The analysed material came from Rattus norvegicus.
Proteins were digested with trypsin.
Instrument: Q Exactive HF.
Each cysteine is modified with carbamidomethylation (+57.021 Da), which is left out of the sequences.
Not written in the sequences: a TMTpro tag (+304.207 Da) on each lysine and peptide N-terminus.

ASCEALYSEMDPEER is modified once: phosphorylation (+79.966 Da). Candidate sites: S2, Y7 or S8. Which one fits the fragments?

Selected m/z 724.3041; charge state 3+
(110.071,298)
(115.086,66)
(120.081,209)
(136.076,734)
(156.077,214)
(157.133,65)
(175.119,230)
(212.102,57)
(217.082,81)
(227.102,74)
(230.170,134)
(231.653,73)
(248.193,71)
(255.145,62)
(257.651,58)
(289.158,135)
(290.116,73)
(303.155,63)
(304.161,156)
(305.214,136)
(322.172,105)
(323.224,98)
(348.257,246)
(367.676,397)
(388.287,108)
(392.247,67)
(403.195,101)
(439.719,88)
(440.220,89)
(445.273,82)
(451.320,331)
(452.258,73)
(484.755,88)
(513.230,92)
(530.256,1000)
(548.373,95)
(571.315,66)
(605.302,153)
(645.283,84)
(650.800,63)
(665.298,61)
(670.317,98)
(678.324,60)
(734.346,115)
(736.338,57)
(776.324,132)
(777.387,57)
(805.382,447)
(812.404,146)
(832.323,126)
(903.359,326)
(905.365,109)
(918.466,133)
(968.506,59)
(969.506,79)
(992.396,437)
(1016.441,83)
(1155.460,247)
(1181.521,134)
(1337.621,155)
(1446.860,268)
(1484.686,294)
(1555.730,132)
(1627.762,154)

The residue carrying it is S2: AS[+79.9663]CEALYSEMDPEER. The ions b_4+ at 832.323, b_5+ at 903.359 and y_9+ at 1155.460 fit S2 and not Y7. Take b_5+ at 903.359, y_8+ at 992.396 and y_9+ at 1155.460: this evidence fits S2 and not S8.

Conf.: confident, 99%
Matched peaks: Y immonium = 136.076, y_1+ = 175.119, int. SE = 217.082, int. PE = 227.102, y_2+ = 304.161, whole tag = 305.214, a_1+ = 348.257, b_2-H3PO4+ = 445.273, y_4-NH3+ = 513.230, y_4+ = 530.256, b_3-H3PO4+ = 605.302, y_5+ = 645.283, b_4-H3PO4+ = 734.346, y_6+ = 776.324, b_5-H3PO4+ = 805.382, b_4+ = 832.323, b_5+ = 903.359, y_7+ = 905.365, b_6-H3PO4+ = 918.466, y_8+ = 992.396, b_6+ = 1016.441, y_9+ = 1155.460